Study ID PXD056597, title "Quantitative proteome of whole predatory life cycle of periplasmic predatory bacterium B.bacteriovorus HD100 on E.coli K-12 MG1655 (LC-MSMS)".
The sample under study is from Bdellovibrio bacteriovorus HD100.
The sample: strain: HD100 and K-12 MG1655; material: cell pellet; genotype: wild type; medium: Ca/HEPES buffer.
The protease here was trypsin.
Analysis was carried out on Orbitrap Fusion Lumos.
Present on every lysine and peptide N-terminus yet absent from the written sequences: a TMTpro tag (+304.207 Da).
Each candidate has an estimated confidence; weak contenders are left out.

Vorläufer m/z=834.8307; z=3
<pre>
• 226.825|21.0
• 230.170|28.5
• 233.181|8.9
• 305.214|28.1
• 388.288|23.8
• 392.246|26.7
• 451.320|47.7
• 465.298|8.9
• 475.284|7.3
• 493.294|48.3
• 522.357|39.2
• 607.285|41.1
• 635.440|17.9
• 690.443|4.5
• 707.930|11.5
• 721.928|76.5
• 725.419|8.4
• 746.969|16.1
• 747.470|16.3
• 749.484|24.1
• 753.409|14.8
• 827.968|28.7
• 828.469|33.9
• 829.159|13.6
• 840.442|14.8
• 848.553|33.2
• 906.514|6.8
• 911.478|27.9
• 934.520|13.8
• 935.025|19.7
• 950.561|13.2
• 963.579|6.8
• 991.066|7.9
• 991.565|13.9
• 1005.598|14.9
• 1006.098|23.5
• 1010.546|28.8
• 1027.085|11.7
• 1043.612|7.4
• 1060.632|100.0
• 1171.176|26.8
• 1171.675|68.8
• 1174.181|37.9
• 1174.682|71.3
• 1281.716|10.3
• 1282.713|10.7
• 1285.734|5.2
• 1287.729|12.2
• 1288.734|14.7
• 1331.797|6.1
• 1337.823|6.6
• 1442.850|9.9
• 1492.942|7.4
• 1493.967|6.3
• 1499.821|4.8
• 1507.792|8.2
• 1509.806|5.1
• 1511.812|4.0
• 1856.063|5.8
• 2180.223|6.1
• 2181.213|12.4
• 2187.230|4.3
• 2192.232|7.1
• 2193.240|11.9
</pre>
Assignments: 305.21 intact tag; 392.25 b1; 451.32 y1; 465.30 a2; 475.28 b2-H2O; 493.29 b2; 522.36 y2; 635.44 y3; 690.44 int SAVK; 721.93 b8^2; 725.42 a4; 746.97 y8^2; 747.47 y8^2 iso1; 749.48 y4; 753.41 b4; 827.97 b10^2; 828.47 b10^2 iso1; 829.16 p-NH3^3; 840.44 b5; 848.55 y5; 911.48 b6; 934.52 b12^2; 935.03 b12^2 iso1; 950.56 int PYSAVK; 963.58 y6; 991.07 b13^2; 991.57 b13^2 iso1; 1005.60 y13^2; 1006.10 y13^2 iso1; 1010.55 b7; 1043.61 y7-NH3; 1060.63 y7; 1442.85 b8; 1492.94 y8
What it could be:
#1 STPYSAVKPDVNLAK - 0.99
Modifications: only the fixed ones
Precursor mass error: +1.1 ppm
Source protein: Isoleucine--tRNA ligase (ileS, Q6MKX0)
Protein's organism: Bdellovibrio bacteriovorus
Neutral mass: 2501.470 Da
Residues the ladder does not order: P3-Y4